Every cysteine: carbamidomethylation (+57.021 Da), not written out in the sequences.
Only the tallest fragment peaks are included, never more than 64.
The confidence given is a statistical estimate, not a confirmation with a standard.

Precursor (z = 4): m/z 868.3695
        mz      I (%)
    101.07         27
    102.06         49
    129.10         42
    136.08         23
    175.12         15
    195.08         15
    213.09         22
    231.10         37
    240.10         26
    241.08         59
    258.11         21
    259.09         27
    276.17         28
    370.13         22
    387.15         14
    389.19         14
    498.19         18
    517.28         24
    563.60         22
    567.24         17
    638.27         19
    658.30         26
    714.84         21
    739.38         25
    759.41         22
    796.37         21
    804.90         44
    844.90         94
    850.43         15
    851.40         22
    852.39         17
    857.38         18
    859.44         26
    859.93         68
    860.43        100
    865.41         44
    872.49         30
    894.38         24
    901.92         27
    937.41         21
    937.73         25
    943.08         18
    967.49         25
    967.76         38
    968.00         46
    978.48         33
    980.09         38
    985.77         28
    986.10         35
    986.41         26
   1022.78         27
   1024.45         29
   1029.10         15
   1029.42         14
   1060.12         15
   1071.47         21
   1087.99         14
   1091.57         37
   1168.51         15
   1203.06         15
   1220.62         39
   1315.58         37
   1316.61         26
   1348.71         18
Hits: {"EEEQQEQHEEQDENPYIFEEDKDFETR": "almost certain, 99%"}
Mods: none
Elemental formula: C146H208N38O61
Matched intensity: 37%
Measured neutral mass: 3469.449 Da
Order taken from the database: E3-Q4, E6-Q7, H8-E10, Q11-E13, E19-E25
Ions assigned: 101.07 (immonium Q) | 102.06 (a_1) | 136.08 (immonium Y) | 175.12 (y_1) | 231.10 (a_2) | 241.08 (b_2-H2O) | 259.09 (b_2) | 276.17 (y_2) | 370.13 (b_3-H2O) | 387.15 (int. EEQ) | 498.19 (b_4-H2O) | 563.60 (y_13+++) | 658.30 (y_10++) | 714.84 (y_11++) | 796.37 (y_12++) | 844.90 (y_13++) | 857.38 (y_20+++) | 901.92 (y_14++) | 943.08 (y_22+++) | 985.77 (y_23+++) | 1071.47 (y_25+++) | 1087.99 (y_17++) | 1168.51 (y_9) | 1315.58 (y_10)
Further peaks fit a co-eluting peptide: KMEKELINLATMCR, 2+, precursor 868.95. Ions: 389.19 (b_3) | 517.28 (b_4) | 567.24 (y_4) | 638.27 (y_5) | 759.41 (b_6) | 865.41 (y_7) | 872.49 (b_7) | 978.48 (y_8) | 1091.57 (y_9) | 1220.62 (y_10) | 1348.71 (y_11)

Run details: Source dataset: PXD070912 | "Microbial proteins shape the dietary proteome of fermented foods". Conditions of this sample: material: tempeh; extract: SDS lysate, S-Trap tryptic peptides. Proteolytic enzyme: trypsin. The spectra come from Orbitrap Exploris 480, and fragmentation was by HCD.